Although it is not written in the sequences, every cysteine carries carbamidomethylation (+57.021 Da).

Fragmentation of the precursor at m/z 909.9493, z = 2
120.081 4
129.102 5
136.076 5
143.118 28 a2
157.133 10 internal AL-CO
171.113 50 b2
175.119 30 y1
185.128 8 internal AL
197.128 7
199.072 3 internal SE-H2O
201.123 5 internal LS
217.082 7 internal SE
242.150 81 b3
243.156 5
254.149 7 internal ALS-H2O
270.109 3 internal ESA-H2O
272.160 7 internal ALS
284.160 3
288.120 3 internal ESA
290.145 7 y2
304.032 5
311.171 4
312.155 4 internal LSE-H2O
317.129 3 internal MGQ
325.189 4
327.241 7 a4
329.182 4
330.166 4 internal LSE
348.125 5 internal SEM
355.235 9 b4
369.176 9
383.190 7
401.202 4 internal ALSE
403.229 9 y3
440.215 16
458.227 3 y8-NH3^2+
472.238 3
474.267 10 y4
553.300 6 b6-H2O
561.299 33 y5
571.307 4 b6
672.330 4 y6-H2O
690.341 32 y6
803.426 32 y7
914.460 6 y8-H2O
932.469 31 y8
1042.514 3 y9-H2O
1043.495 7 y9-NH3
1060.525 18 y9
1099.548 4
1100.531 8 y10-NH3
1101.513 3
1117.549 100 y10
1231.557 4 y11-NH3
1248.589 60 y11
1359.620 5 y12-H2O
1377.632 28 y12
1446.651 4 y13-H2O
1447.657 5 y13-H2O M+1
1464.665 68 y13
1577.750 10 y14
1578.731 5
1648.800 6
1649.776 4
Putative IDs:
- AVALSEMGQEIESALDR (very strong)
Molecular formula: C75H127N21O29S
Calculated monoisotopic mass: 1817.8829 Da
Precursor mass error: +0.6 ppm
Explained intensity: 88%
Cleavages seen: 15 of 16
Protein match: 3-octaprenyl-4-hydroxybenzoate carboxy-lyase (ubiD, A0AAI8MMD2)
Position in protein: 42-58
Species: Helicobacter cinaedi
Neutral mass: 1817.884 Da
Stretches of unproven order: A1-V2

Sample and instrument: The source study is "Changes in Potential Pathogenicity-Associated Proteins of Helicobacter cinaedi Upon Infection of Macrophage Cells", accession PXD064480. The sample was obtained from Helicobacter cinaedi CCUG 18818 = ATCC BAA-847. Proteolysis: trypsin. For these measurements the instrument was Q Exactive HF.